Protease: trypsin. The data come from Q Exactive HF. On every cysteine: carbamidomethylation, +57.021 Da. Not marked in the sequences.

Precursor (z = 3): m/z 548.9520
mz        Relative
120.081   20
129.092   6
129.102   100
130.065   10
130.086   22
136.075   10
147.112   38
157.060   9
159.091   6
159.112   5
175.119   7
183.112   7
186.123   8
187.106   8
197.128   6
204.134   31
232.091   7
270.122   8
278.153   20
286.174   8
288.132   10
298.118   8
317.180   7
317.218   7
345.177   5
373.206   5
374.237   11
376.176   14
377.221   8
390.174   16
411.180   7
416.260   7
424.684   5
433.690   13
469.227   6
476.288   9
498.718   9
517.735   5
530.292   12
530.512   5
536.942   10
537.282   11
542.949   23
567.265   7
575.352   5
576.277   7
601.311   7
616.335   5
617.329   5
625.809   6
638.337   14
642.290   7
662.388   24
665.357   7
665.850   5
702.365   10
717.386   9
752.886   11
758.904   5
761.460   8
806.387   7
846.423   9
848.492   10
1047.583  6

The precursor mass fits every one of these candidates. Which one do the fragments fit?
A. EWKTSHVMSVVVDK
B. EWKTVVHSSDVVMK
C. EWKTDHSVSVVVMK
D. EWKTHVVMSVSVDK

Candidate C: EWKTDHSVSVVVMK. b and y ions that find a matching peak: 3 for A, 6 for B, 10 for C and 3 for D.

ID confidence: 0.99
What each peak is: y1-H2O = 129.102 | y1-NH3 = 130.086 | y1 = 147.112 | immonium W = 159.091 | y2 = 278.153 | int. VSV = 286.174 | a2 = 288.132 | b2-H2O = 298.118 | int. KTD = 345.177 | int. SVSV = 373.206 | y3 = 377.221 | b6-H2O^2 = 390.174 | b7-H2O^2 = 433.690 | y4 = 476.288 | precursor-H2O^3 = 542.949 | y5 = 575.352 | b10-H2O^2 = 576.277 | y11^2 = 601.311 | b11-H2O^2 = 625.809 | b5-H2O = 642.290 | y6 = 662.388 | y12^2 = 665.357 | y7 = 761.460 | y8 = 848.492
Probable co-eluting peptide: KLGAPGFKETAEALGR/3 at m/z 548.97, with y1 = 175.119 | y4 = 416.260 | y6 = 616.335 | y7 = 717.386 | y8 = 846.423